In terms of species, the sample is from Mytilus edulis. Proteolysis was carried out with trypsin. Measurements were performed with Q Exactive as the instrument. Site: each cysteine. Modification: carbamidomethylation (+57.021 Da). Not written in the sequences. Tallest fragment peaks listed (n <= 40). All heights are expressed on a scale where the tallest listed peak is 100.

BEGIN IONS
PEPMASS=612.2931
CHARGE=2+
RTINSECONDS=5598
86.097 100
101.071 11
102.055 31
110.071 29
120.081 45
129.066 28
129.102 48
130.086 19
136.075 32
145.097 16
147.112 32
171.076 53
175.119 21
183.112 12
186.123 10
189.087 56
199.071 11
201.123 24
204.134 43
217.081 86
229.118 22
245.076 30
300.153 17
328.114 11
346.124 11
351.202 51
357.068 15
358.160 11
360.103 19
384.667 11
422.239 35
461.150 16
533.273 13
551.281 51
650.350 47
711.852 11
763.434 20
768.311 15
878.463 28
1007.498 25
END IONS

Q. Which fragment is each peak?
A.
m/z 147.112: y1 +K
m/z 204.134: y2 +G
m/z 351.202: y3 +F
m/z 422.239: y4 +A
m/z 551.281: y5 +E
m/z 650.350: y6 +V
m/z 763.434: y7 +L
m/z 878.463: y8 +D
m/z 1007.498: y9 +E
m/z 217.081: b2 +TD
m/z 346.124: b3 +E
m/z 461.150: b4 +D
m/z 129.102: y1-H2O
m/z 130.086: y1-NH3
m/z 186.123: y2-H2O
m/z 533.273: y5-H2O
m/z 199.071: b2-H2O
m/z 328.114: b3-H2O
m/z 189.087: a2
m/z 201.123: internal DL-CO
m/z 229.118: internal DL
m/z 245.076: internal DE
m/z 300.153: internal VEA
m/z 358.160: internal EDL
m/z 360.103: internal DED
m/z 86.097: imm(L/I)
m/z 102.055: imm(E)
m/z 120.081: imm(F)

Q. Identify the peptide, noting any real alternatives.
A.
1) TDEDLVEAFGK | confident

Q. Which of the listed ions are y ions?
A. y1, y2, y3, y4, y5, y6, y7, y8 and y9.

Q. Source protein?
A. Reverse transcriptase domain-containing protein (MEDL_39493, A0A8S3SXN3), residues 236 to 246.

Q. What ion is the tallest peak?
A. Identity of m/z 86.097: imm(L/I) - the immonium ion of leucine or isoleucine.

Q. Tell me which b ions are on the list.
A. b2, b3 and b4.